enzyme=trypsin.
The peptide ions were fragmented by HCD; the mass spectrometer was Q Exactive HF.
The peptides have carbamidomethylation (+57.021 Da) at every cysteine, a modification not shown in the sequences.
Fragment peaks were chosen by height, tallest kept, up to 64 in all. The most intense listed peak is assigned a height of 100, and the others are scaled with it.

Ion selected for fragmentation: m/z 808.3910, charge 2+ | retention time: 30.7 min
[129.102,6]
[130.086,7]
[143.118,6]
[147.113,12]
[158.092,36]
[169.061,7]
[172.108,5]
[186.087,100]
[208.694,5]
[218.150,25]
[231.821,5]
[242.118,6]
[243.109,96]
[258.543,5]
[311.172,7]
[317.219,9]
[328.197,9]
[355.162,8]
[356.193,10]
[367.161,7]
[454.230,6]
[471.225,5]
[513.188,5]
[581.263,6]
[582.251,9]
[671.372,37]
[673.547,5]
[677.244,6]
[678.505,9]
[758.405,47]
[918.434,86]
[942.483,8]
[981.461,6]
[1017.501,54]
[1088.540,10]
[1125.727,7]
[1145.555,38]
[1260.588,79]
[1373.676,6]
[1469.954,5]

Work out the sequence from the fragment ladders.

The precursor at m/z 808.3910, charge 2+, has a neutral mass of 1614.767 Da.

y ions, from the C-terminus, starting at water plus a proton (19.018):
y1 147.113: +128.095 = K
y2 218.150: +71.037 = A
y3 317.219: +99.069 = V
y? 671.372: +354.153 = residues not identified by this step
y? 758.405: +87.033 = S
y? 918.434: +160.029 = C(+57.02)
y? 1017.501: +99.067 = V
y? 1088.540: +71.039 = A
y? 1145.555: +57.015 = G
y? 1260.588: +115.033 = D
y? 1373.676: +113.088 = L/I
Final y -> MH+: 242.10 = perhaps N + Q (order unknown)

b series, N-terminal residue first, counted from a proton (1.007):
b2 186.087: +185.080 = perhaps A + N, or G + Q (order unknown)
b3 243.109: +57.022 = G
b4 356.193: +113.084 = L/I

Partial sequence: {185.080}GLDGAVCS{354.153}VAK. L is written for L/I.

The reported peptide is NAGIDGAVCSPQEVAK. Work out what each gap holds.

- NA: calculated 185.080, observed 185.080
- PQE: calculated 354.154, observed 354.153
Its calculated mass is 1614.767 Da, and the precursor gives 1614.767.

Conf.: very strong, 99%
Fragment annotation:
- b2, 186.087
- b3, 243.109
- y8, 918.434
- y12, 1260.588
- y9, 1017.501
- y7, 758.405
- y11, 1145.555
- y6, 671.372
- a2, 158.092
- y2, 218.150
- y1, 147.113
- b4, 356.193
- y10, 1088.540
- b7-NH3, 582.251
- y3, 317.219
- a4, 328.197
- int PQE, 355.162
- y1-NH3, 130.086
- b2-NH3, 169.061
- int PQEV, 454.230
- y13, 1373.676
- b7-H2O, 581.263
- y1-H2O, 129.102